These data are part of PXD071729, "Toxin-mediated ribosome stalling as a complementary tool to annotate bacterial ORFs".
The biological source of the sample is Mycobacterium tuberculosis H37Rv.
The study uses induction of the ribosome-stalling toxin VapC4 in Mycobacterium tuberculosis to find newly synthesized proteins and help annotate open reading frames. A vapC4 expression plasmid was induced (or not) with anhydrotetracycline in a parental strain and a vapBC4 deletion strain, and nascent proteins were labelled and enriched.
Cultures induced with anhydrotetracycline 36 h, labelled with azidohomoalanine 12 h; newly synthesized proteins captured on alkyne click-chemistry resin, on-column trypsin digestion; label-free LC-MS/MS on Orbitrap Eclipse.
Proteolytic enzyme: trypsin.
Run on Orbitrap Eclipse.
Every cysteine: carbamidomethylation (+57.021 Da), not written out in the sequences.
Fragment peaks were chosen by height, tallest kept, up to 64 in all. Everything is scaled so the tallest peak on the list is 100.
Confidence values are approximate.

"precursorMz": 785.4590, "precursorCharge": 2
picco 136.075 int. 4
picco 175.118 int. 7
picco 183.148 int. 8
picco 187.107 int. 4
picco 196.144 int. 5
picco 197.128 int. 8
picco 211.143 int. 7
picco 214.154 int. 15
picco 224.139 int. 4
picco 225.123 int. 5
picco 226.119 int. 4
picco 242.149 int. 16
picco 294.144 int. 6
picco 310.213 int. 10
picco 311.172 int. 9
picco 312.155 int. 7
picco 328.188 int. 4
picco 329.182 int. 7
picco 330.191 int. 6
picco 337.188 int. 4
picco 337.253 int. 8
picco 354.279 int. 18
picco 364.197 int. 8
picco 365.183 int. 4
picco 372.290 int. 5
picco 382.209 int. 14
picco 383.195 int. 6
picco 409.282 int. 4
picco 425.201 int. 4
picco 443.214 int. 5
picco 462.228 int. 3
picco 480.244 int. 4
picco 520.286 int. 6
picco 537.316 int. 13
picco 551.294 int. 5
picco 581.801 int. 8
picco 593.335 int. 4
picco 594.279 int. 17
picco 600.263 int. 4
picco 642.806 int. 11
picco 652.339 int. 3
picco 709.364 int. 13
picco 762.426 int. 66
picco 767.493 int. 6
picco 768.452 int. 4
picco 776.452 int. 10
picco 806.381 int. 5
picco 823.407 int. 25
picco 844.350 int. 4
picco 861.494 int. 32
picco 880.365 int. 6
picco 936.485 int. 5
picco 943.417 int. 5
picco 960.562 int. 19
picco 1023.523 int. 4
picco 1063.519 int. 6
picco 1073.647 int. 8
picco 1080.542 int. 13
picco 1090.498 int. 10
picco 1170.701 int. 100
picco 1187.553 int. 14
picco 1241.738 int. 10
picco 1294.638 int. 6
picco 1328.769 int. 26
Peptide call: QLSAPLVVPQPPAPR (prob. 99%)
Calculated mass: 1568.9039 Da
Precursor mass error: -0.3 ppm
Intensity explained: 62%
Bond coverage: 9 of 14
Source protein: Mycosin-5 (mycP5, O53945)
Measured neutral mass: 1568.903 Da
Annotation:
picco 136.075 int. 4 <?>
picco 175.118 int. 7 <y1>
picco 183.148 int. 8 <internal PL-CO>
picco 187.107 int. 4 <?>
picco 196.144 int. 5 <?>
picco 197.128 int. 8 <internal VP>
picco 211.143 int. 7 <internal PL>
picco 214.154 int. 15 <a2>
picco 224.139 int. 4 <b2-H2O>
picco 225.123 int. 5 <b2-NH3>
picco 226.119 int. 4 <internal PQ>
picco 242.149 int. 16 <b2>
picco 294.144 int. 6 <?>
picco 310.213 int. 10 <internal PLV>
picco 311.172 int. 9 <b3-H2O>
picco 312.155 int. 7 <b3-NH3>
picco 328.188 int. 4 <?>
picco 329.182 int. 7 <b3>
picco 330.191 int. 6 <?>
picco 337.188 int. 4 <?>
picco 337.253 int. 8 <?>
picco 354.279 int. 18 <?>
picco 364.197 int. 8 <?>
picco 365.183 int. 4 <?>
picco 372.290 int. 5 <?>
picco 382.209 int. 14 <b4-H2O>
picco 383.195 int. 6 <b4-NH3>
picco 409.282 int. 4 <internal PLVV>
picco 425.201 int. 4 <?>
picco 443.214 int. 5 <?>
picco 462.228 int. 3 <?>
picco 480.244 int. 4 <b5-NH3>
picco 520.286 int. 6 <y5-NH3>
picco 537.316 int. 13 <y5>
picco 551.294 int. 5 <?>
picco 581.801 int. 8 <?>
picco 593.335 int. 4 <b6-NH3>
picco 594.279 int. 17 <?>
picco 600.263 int. 4 <?>
picco 642.806 int. 11 <?>
picco 652.339 int. 3 <?>
picco 709.364 int. 13 <?>
picco 762.426 int. 66 <y7>
picco 767.493 int. 6 <?>
picco 768.452 int. 4 <?>
picco 776.452 int. 10 <precursor-H2O(2+)>
picco 806.381 int. 5 <?>
picco 823.407 int. 25 <?>
picco 844.350 int. 4 <?>
picco 861.494 int. 32 <y8>
picco 880.365 int. 6 <?>
picco 936.485 int. 5 <?>
picco 943.417 int. 5 <?>
picco 960.562 int. 19 <y9>
picco 1023.523 int. 4 <?>
picco 1063.519 int. 6 <?>
picco 1073.647 int. 8 <y10>
picco 1080.542 int. 13 <?>
picco 1090.498 int. 10 <?>
picco 1170.701 int. 100 <y11>
picco 1187.553 int. 14 <?>
picco 1241.738 int. 10 <y12>
picco 1294.638 int. 6 <?>
picco 1328.769 int. 26 <y13>
Probably mixed in: LENNEFNVVDVGSLNGTYVNR, charge 3, m/z 785.05; its peaks: y4 551.294, b5 600.263, y5 652.339, y6 709.364, y7 823.407, y8 936.485, y9 1023.523, y10 1080.542, y12 1294.638